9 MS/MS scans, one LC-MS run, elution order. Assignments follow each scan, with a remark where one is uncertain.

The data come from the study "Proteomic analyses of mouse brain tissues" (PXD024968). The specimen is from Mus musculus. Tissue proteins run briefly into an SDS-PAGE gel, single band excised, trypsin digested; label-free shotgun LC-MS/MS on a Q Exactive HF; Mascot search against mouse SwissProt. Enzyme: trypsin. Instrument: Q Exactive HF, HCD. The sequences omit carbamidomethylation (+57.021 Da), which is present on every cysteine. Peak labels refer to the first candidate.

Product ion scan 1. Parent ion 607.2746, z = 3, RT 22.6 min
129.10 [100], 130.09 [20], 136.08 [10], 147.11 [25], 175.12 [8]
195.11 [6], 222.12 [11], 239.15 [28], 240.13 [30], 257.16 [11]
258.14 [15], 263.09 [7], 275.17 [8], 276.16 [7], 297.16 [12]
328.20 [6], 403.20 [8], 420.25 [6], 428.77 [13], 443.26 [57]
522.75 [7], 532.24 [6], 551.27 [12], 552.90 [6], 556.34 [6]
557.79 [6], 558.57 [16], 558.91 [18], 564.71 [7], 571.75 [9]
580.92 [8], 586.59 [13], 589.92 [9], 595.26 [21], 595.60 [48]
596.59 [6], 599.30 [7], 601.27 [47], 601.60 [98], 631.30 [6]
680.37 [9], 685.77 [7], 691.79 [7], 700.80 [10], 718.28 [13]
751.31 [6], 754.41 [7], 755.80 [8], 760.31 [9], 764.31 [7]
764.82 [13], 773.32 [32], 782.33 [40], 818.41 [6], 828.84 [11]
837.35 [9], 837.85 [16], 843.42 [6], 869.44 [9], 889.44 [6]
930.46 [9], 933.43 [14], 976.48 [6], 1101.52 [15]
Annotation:
147.11,y1 +K
275.17,y2 +Q
571.75,y10 2+
700.80,y12 2+ +EE
782.33,y13 2+ +Y
257.16,b2 +QK
773.32,b13 2+
837.35,b14 2+ +Q
129.10,y1-H2O
130.09,y1-NH3
258.14,y2-NH3
691.79,y12-H2O 2+
837.85,y14-NH3 2+
239.15,b2-H2O
240.13,b2-NH3
403.20,b3-NH3
532.24,b4-NH3
564.71,b9-NH3 2+
685.77,b11-NH3 2+
764.31,b13-H2O 2+
764.82,b13-NH3 2+
828.84,b14-NH3 2+
601.27,precursor-H2O 3+
601.60,precursor-NH3 3+
136.08,Imm-Y
Suggested sequence: QKYEETQAELEASQK plus a potassium ion in place of a proton (+37.956 Da), site not determined (weak)

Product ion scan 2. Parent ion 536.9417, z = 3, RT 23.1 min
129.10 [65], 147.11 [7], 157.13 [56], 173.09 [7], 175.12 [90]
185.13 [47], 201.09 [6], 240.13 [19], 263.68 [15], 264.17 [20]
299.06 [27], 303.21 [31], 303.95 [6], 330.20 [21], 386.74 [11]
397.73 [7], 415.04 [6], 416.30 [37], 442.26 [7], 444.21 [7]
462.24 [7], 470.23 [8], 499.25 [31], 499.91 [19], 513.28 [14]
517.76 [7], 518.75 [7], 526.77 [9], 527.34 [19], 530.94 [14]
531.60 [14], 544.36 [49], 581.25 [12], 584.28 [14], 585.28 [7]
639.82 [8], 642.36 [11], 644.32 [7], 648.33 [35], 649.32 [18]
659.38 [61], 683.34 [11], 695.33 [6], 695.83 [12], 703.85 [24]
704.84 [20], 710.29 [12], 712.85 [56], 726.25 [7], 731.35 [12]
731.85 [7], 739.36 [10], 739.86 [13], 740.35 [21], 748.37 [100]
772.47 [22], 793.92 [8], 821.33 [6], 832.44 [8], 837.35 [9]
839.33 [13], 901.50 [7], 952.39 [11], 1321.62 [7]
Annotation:
175.12,y1 +R
303.21,y2 +K
416.30,y3 +L
544.36,y4 +Q
659.38,y5 +D
330.20,y5 2+
772.47,y6 +I
386.74,y6 2+
526.77,y8 2+ +EE[Cation:Na]
584.28,y9 2+ +D
648.33,y10 2+ +K
712.85,y11 2+ +E
748.37,y12 2+ +A
499.25,y12 3+
185.13,b2 +IA
264.17,y4-NH3 2+
642.36,y5-NH3
517.76,y8-H2O 2+
639.82,y10-NH3 2+
703.85,y11-H2O 2+
739.36,y12-H2O 2+
739.86,y12-NH3 2+
157.13,a2
530.94,precursor-H2O 3+
173.09,AE-CO internal
201.09,AE internal
444.21,AEKD internal
Suggested sequence: IAEKDEEIDQLKR with a sodium ion in place of a proton (+21.982 Da) (unlocalised) (strong)

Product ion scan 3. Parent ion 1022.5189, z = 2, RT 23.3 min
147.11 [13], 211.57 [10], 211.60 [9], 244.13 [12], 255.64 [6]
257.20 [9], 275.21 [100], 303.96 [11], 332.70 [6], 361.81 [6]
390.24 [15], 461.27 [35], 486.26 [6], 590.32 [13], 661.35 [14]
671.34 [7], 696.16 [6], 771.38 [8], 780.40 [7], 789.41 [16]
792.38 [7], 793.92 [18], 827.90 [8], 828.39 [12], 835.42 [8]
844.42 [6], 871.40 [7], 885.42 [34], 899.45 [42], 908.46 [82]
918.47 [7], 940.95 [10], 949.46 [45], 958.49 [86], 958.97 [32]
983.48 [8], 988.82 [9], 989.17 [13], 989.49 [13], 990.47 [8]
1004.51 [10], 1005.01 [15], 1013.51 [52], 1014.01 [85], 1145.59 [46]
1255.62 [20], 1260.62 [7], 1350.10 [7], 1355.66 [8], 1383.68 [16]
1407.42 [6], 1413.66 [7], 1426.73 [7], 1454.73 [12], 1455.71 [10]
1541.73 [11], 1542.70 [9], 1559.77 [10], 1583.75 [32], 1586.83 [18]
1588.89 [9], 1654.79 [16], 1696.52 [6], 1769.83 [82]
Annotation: -
Suggested sequence: unidentified

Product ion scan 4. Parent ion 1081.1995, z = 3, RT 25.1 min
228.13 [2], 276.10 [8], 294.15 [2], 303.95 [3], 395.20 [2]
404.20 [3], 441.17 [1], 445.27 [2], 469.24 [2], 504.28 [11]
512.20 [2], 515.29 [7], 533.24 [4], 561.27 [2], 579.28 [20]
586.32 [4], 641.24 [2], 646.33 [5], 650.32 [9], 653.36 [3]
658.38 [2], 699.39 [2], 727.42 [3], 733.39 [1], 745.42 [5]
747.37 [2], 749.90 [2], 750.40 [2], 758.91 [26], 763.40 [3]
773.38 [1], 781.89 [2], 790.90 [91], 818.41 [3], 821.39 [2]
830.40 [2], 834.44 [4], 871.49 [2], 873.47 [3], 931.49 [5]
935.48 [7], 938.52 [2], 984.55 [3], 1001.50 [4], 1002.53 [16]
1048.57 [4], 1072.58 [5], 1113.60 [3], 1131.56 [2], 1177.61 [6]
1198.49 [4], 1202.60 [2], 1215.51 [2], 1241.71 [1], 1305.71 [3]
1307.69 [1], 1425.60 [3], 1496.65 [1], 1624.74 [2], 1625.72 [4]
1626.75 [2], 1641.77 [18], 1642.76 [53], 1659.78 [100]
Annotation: -
Suggested sequence: unidentified

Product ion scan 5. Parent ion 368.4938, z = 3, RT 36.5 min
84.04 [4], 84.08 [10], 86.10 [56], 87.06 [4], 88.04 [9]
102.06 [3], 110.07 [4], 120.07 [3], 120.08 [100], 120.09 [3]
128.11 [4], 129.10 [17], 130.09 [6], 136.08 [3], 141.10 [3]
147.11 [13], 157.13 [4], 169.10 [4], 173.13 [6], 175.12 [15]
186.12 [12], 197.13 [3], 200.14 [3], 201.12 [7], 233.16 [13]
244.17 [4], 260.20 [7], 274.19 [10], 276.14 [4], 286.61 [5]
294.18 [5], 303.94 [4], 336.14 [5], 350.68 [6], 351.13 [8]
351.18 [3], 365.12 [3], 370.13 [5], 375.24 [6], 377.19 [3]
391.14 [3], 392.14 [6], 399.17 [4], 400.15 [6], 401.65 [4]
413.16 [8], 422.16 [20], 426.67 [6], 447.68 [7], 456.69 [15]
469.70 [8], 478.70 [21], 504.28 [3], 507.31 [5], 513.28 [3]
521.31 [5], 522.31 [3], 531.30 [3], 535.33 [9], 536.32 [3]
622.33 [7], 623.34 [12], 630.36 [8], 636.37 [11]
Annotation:
175.12,y1 +R
274.19,y2 +V
375.24,y3 +T
504.28,y4 +E
336.14,y5 2+ +E[Cation:Ca]
422.16,y7 2+ +GD
478.70,y8 2+ +L
413.16,y7-H2O 2+
469.70,y8-H2O 2+
233.16,a2
173.13,TV-CO internal
201.12,TV internal
84.04,Imm-E-H2O
86.10,Imm-L/I
88.04,Imm-D
102.06,Imm-E
120.08,Imm-F
Suggested sequence: FLGDEETVR, carrying a calcium ion in place of two protons (+37.947 Da) at an undetermined site (strong)

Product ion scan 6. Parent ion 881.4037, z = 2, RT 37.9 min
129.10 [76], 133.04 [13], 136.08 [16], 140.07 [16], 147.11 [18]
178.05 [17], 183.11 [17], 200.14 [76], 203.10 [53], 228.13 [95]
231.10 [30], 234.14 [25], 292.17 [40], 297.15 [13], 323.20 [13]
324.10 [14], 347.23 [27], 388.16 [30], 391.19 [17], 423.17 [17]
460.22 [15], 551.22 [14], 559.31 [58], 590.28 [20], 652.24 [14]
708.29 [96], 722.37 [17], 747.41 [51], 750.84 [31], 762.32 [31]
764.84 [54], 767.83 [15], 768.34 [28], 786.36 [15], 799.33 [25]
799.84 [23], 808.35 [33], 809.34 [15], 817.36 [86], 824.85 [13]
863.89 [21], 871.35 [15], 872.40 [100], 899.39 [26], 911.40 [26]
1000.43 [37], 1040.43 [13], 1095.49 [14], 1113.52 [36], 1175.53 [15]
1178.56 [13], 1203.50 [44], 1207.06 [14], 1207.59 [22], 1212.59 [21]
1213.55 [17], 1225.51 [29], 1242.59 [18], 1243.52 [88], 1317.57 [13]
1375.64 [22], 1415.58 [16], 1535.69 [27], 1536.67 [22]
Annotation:
147.11,y1 +K
234.14,y2 +S
347.23,y3 +L
559.31,y5 +PD
722.37,y6 +Y
1243.52,y10
767.83,y12 2+ +YK
824.85,y13 2+ +N
228.13,b2 +LN
391.19,b3 +Y
911.40,b7
1040.43,b8 +E
1203.50,b9 +Y
1415.58,b11 +PD
708.29,b11 2+
764.84,b12 2+ +L
808.35,b13 2+ +S
129.10,y1-H2O
1225.51,y10-H2O
799.84,b13-NH3 2+
200.14,a2
872.40,precursor-H2O 2+
292.17,YK internal
136.08,Imm-Y
Suggested sequence: LNYKPQEEYPDLSK with a calcium ion in place of two protons (+37.947 Da) (unlocalised) (strong)
Protein match: Creatine kinase M-type (Ckm, P07310) | Residues: 12-25 | Species: Mus musculus

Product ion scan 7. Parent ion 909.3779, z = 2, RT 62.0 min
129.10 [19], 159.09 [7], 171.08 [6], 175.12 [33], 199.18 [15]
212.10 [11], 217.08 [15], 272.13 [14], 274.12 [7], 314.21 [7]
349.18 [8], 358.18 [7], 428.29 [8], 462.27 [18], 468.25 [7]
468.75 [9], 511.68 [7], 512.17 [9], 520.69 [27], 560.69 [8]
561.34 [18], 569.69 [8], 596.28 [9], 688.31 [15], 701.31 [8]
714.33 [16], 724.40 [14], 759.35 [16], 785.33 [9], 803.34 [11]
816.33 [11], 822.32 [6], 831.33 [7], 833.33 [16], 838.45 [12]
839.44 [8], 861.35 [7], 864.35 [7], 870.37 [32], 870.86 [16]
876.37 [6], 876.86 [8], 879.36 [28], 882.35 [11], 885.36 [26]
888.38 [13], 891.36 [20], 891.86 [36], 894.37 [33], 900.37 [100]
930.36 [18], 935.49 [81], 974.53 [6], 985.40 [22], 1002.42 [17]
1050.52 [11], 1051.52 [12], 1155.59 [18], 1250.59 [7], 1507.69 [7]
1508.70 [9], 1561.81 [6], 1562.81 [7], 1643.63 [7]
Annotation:
175.12,y1 +R
596.28,y5
759.35,y6 +Y
888.38,y7 +E
1002.42,y8 +N
314.21,b3 +LIS
816.33,b6 +WYD[Cation:K]
930.36,b7 +N
1643.63,b13
272.13,y2-NH3
358.18,y3-H2O
870.37,y7-H2O
985.40,y8-NH3
569.69,y9-NH3 2+
199.18,a2
900.37,precursor-H2O 2+
159.09,Imm-W
Suggested sequence: LISWYDNEYGYSNR plus a potassium ion in place of a proton (+37.956 Da), site not determined (weak)

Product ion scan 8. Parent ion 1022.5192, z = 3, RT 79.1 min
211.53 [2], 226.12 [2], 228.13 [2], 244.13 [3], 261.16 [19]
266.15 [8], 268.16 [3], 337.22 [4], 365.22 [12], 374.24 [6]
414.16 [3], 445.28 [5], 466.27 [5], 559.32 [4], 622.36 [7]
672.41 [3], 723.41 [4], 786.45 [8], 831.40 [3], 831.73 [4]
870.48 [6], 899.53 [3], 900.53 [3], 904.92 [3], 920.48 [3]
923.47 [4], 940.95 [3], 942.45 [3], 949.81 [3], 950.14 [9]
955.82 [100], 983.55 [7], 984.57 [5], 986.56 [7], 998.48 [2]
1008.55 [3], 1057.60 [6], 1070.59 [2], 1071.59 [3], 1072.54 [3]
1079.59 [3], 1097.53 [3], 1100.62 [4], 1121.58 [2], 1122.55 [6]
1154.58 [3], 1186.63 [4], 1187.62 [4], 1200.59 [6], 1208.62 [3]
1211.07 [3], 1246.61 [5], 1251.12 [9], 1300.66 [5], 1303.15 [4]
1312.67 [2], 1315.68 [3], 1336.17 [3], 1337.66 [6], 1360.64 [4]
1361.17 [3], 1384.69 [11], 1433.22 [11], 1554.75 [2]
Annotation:
261.16,y2 +NK
374.24,y3 +I
445.28,y4 +A
559.32,y5 +N
672.41,y6 +L
786.45,y7 +N
899.53,y8 +I
986.56,y9 +S
1057.60,y10 +A
1186.63,y11 +E
1337.66,y12 +E[Cation:Na]
998.48,y19 2+
1122.55,y21 2+ +TF
1200.59,y23 2+ +GV
1251.12,y24 2+ +T
1300.66,y25 2+ +V
1336.17,y26 2+ +A
1384.69,y27 2+ +P
923.47,y27 3+
1433.22,y28 2+ +P
955.82,y28 3+
466.27,b5
723.41,b8 +VTG
1070.59,b11 +VTF
244.13,y2-NH3
266.15,PPA internal
268.16,PAV internal
365.22,VPPA internal
900.53,y8 M+1
1071.59,b11 M+1
1187.62,y11 M+1
Suggested sequence: TVPPAVTGVTFLSGGQSEEEASINLNAINK, carrying a sodium ion in place of a proton (+21.982 Da) at an undetermined site (strong)
Protein match: Fructose-bisphosphate aldolase A (Aldoa, P05064) | Residues: 260-289 | Species: Mus musculus

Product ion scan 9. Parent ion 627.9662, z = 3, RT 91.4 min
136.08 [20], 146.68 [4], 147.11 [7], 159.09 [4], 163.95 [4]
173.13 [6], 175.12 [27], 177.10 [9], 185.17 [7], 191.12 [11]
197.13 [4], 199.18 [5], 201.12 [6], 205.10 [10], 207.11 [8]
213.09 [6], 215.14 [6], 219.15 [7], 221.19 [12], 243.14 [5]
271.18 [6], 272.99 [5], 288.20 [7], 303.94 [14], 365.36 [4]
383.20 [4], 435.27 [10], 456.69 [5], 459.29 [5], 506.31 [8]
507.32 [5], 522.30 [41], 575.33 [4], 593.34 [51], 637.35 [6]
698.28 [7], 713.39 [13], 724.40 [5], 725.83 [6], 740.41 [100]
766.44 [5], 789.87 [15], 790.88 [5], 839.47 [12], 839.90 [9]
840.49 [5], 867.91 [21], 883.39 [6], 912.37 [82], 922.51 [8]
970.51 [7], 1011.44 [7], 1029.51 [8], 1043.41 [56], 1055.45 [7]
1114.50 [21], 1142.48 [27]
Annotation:
175.12,y1 +R
288.20,y2 +I
435.27,y3 +F
522.30,y4 +S
593.34,y5 +A
740.41,y6 +F
839.47,y7 +V
970.51,y8 +M
789.87,y13 2+
867.91,y15 2+ +GV
205.10,b2 +FG
698.28,b6
912.37,b8 +VD
1043.41,b9 +M
1142.48,b10 +V
271.18,y2-NH3
575.33,y5-H2O
177.10,a2
Suggested sequence: FGVEQDVDMVFASFIR with a sodium ion in place of a proton (+21.982 Da) (unlocalised) (strong)
Protein match: Pyruvate kinase PKM (Pkm, P52480) | Residues: 231-246 | Species: Mus musculus